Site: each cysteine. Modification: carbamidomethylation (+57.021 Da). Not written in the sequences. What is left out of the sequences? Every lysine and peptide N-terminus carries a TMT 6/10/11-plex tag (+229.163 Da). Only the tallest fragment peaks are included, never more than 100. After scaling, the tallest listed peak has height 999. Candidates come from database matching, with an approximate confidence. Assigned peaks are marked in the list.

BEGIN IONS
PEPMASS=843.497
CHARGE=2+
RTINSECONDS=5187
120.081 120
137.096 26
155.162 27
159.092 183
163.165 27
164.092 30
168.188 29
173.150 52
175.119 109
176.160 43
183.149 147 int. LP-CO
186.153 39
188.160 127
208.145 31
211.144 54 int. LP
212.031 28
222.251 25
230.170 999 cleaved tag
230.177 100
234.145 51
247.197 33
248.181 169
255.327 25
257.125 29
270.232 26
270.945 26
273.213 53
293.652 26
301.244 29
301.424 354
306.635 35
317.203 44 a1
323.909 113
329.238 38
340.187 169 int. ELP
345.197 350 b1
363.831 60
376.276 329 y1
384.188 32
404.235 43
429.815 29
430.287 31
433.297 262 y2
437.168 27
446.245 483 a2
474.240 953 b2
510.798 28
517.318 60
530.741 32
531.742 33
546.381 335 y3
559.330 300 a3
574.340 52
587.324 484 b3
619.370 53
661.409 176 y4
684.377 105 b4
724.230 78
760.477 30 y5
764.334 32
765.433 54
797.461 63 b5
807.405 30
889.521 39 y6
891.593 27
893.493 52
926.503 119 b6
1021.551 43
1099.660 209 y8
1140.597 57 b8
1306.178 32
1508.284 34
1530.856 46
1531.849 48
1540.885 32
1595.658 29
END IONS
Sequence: DELPIEVDLGK
Estimated confidence: 90%
Monoisotopic mass: 1684.9653 Da
Explained intensity: 65%
From protein: E3 ubiquitin-protein ligase RMND5A (Rmnd5a, Q80YQ8)
Order not fixed by the main ion series: none

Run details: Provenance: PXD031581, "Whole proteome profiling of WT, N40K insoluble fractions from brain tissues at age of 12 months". Material from Mus musculus was analysed. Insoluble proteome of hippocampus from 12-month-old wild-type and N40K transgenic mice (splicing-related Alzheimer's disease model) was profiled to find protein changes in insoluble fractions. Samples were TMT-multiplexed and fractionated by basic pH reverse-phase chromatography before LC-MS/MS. The sample: run type: fraction series; material: hippocampus; time: 12 months of age; extract: RIPA-insoluble fraction (8 M urea, 2% SDS); tmt mix: wild type and N40K transgenic; fraction: 34. Peptides were produced with trypsin as the protease. The instrument was Q Exactive HF, and the fragmentation method was HCD.